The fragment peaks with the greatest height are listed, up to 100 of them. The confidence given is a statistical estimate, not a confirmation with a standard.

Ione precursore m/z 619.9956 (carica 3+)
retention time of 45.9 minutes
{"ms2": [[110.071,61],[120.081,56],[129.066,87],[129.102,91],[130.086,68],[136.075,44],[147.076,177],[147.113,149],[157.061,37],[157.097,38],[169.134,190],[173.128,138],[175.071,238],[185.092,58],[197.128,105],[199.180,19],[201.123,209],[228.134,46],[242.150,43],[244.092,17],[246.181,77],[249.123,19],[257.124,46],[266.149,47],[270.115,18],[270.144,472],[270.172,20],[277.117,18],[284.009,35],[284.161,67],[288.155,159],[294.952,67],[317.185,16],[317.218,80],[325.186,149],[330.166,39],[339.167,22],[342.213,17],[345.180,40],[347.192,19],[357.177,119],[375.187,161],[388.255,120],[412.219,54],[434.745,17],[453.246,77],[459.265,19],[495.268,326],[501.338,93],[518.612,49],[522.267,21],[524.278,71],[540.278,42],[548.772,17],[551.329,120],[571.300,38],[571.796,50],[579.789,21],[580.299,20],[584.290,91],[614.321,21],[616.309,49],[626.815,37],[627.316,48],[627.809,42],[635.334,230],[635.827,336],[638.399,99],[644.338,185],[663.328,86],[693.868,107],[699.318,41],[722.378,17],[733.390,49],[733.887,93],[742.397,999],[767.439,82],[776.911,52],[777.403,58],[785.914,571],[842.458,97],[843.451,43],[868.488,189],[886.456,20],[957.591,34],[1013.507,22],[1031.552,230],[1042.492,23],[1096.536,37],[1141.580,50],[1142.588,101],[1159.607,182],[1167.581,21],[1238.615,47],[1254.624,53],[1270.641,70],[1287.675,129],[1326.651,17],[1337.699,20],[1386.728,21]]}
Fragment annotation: 110.071 -> Imm-H; 129.102 -> y1-H2O; 130.086 -> y1-NH3; 136.075 -> Imm-Y; 147.076 -> a2; 147.113 -> y1; 157.061 -> b2-H2O; 157.097 -> SP-CO internal; 169.134 -> PV-CO internal; 173.128 -> SL-CO internal; 175.071 -> b2; 185.092 -> SP internal; 197.128 -> PV internal; 201.123 -> SL internal; 228.134 -> VQ internal; 242.150 -> AAV internal; 246.181 -> y2; 257.124 -> QQ internal; 266.149 -> SPV-H2O internal; 270.144 -> b3-H2O; 284.161 -> SPV internal; 288.155 -> b3; 317.218 -> y3; 325.186 -> PVQ internal; 347.192 -> a4; 357.177 -> b4-H2O; 375.187 -> b4; 388.255 -> y4; 412.219 -> SPVQ internal; 434.745 -> y8++; 453.246 -> PVQQ internal; 501.338 -> y5; 524.278 -> y14+++; 571.796 -> y10-NH3++; 614.321 -> prec-NH3+++; 616.309 -> PVQQY internal; 635.334 -> y11-H2O++; 635.827 -> y11-NH3++; 638.399 -> y6; 644.338 -> y11++; 693.868 -> y12++; 733.390 -> y13-H2O++; 733.887 -> y13-NH3++; 742.397 -> y13++; 767.439 -> y7; 776.911 -> y14-H2O++; 777.403 -> y14-NH3++; 785.914 -> y14++; 842.458 -> y15++; 868.488 -> y8; 1031.552 -> y9; 1142.588 -> y10-NH3; 1159.607 -> y10; 1270.641 -> y11-NH3; 1287.675 -> y11; 1386.728 -> y12
Likeliest peptide: SSLSPVQQYTEHLAAVK
Estimated probability: 99%
Modifications: none; Mass error: +0.9 ppm; Backbone bonds with an ion: 15 of 16; Source protein: Fizzy-related protein homolog (FZR1, Q9UM11); Location: 343-359; Protein's organism: Homo sapiens; Residues whose order the peaks leave open: none

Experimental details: The sample was sourced from Homo sapiens. Ion dissociation was performed by HCD.